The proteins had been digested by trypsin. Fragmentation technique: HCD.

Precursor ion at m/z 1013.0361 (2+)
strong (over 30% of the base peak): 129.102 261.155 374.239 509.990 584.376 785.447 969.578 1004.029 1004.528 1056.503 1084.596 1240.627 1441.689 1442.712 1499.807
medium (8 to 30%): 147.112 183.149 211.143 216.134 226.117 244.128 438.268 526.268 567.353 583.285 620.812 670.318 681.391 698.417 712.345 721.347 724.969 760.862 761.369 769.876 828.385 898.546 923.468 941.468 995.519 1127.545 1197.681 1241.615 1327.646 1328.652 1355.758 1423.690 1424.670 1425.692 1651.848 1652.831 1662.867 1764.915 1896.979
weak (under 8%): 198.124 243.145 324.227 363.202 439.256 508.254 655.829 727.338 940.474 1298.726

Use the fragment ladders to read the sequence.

The precursor at m/z 1013.0361 with charge 2+ has a neutral mass of 2024.058 Da.

With water plus a proton (19.018) as the starting point, the y ladder from the C-terminus reads:
y1 147.112: +128.094 = K
y2 261.155: +114.043 = N
y3 374.239: +113.084 = L/I
y5 584.376: +210.137 = a gap, perhaps L/I + P
y6 698.417: +114.041 = N
y7 785.447: +87.030 = S
y8 898.546: +113.099 = L/I
y9 969.578: +71.032 = A
y10 1084.596: +115.018 = D
y11 1197.681: +113.085 = L/I
y12 1298.726: +101.045 = T
y13 1355.758: +57.032 = G
y15 1499.807: +144.049 = a gap, perhaps G + S
y16 1662.867: +163.060 = Y
y18 1896.979: +234.112 = a gap, perhaps A + Y, or F + S, or H + P
MH+ minus the last y ion: 128.09 = K

b ladder as read from the N-terminus, with a proton (1.007) as the base:
b2 216.134: +215.127 = a gap, perhaps K + S
b3 363.202: +147.068 = F
b4 526.268: +163.066 = Y
b5 583.285: +57.017 = G
b6 670.318: +87.033 = S
b7 727.338: +57.020 = G
b8 828.385: +101.047 = T
b9 941.468: +113.083 = L/I
b10 1056.503: +115.035 = D
b11 1127.545: +71.042 = A
b12 1240.627: +113.082 = L/I
b13 1327.646: +87.019 = S
b14 1441.689: +114.043 = N
b? 1764.915: +323.226 = a gap that this step does not resolve
Difference between MH+ less water and the last b ion: 242.14 = a gap, perhaps E + L/I, or K + N

From b 216.134, y 1896.979 and the neutral mass: 87.04 = S

These steps get as far as KSFYGSGTLDALSN<gap 210.137>LNK, leaving the gaps open. L = Leu or Ile.

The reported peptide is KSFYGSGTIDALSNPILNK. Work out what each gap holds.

- PI: calculated 210.137, observed 210.137
The peptide's calculated mass is 2024.058 Da.

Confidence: secure, 99%
Fragment matches: 129.102 is y1-H2O; 147.112 is y1; 183.149 is int PI-CO; 198.124 is b2-H2O; 211.143 is int PI; 216.134 is b2; 243.145 is y2-H2O; 244.128 is y2-NH3; 261.155 is y2; 324.227 is int PIL; 363.202 is b3; 374.239 is y3; 438.268 is int NPIL; 508.254 is b4-H2O; 526.268 is b4; 567.353 is y5-NH3; 583.285 is b5; 584.376 is y5; 620.812 is b12++; 670.318 is b6; 681.391 is y6-NH3; 698.417 is y6; 712.345 is b14-H2O++; 721.347 is b14++; 727.338 is b7; 760.862 is b15-H2O++; 761.369 is b15-NH3++; 769.876 is b15++; 785.447 is y7; 828.385 is b8; 898.546 is y8; 923.468 is b9-H2O; 940.474 is y18-NH3++; 941.468 is b9; 969.578 is y9; 1004.029 is precursor-H2O++; 1004.528 is precursor-NH3++; 1056.503 is b10; 1084.596 is y10; 1127.545 is b11; 1197.681 is y11; 1240.627 is b12; 1298.726 is y12; 1327.646 is b13; 1328.652 is b13 iso1; 1355.758 is y13; 1423.690 is b14-H2O; 1424.670 is b14-NH3; 1441.689 is b14; 1499.807 is y15; 1651.848 is b16; 1662.867 is y16; 1764.915 is b17; 1896.979 is y18